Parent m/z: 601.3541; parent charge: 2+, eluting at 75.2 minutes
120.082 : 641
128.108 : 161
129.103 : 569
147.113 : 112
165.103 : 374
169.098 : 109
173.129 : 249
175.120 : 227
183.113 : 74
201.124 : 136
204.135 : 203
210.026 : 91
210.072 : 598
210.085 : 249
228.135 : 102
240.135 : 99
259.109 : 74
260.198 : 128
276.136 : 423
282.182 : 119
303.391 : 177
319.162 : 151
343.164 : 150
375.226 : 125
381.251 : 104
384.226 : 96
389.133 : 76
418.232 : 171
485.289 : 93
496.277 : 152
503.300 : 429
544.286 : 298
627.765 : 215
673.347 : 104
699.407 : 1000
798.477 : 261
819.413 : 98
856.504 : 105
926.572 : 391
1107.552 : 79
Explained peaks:
mz,ion
147.113,y1
204.135,y2
319.162,y3
418.232,y4
699.407,y7
798.477,y8
926.572,y9
276.136,b2
503.300,b4
129.103,y1-H2O
259.109,b2-NH3
485.289,b4-H2O
384.226,b7-NH3^2
169.098,internal PA
282.182,internal PAI
381.251,internal VPAI
496.277,internal PAIVD
120.082,Imm-F
Proposed peptides:
  FQKVPAIVDGK [confident]
Modified residues: none; Elemental formula: C56H92N14O15; Calculated mass: 1200.6867 Da; Error: +5.8 ppm; Explained intensity: 57%; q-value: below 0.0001; Protein's organism: Drosophila melanogaster; Observed mass: 1200.694 Da

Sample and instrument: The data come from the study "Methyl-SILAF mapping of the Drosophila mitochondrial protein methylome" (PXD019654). The sample was prepared from Drosophila melanogaster. The study maps mitochondrial protein methylation in Drosophila larvae using stable isotope labelling of amino acids in flies (methyl-SILAF) on holidic food. These runs appear to test whether folate species contribute methyl groups to proteins: larvae were fed heavy-labelled serine and total lysates were compared with a background run. Proteolytic enzyme: trypsin. Fragmentation = HCD.